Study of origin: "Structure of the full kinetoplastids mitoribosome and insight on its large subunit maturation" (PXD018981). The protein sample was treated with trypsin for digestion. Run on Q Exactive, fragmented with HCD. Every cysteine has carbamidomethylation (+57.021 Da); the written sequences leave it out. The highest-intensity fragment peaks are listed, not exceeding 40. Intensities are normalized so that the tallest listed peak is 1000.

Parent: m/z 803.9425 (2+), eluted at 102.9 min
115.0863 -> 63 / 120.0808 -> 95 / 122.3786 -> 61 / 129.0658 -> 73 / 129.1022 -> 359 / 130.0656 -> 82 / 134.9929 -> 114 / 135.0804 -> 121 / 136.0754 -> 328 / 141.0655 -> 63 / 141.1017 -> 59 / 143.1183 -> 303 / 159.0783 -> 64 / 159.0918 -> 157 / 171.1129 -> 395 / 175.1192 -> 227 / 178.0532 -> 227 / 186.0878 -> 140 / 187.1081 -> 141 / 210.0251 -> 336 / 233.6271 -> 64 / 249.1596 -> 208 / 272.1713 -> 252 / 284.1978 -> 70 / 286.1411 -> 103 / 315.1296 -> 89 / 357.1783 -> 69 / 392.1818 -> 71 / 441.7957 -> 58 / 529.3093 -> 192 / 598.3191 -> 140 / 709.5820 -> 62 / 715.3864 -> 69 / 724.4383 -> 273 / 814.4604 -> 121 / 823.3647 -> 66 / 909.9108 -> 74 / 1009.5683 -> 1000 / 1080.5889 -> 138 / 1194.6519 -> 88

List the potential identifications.
#1 AVLENAPSTPPELLR (99%)

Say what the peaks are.
175.1192  y1
724.4383  y6
1009.5683  y9
1194.6519  y11
171.1129  b2
284.1978  b3
598.3191  b6
143.1183  a2
286.1411  internal PST
315.1296  internal ENA
357.1783  internal LEN

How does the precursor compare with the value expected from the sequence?
Calculated m/z: 803.9436; error: -1.4 ppm.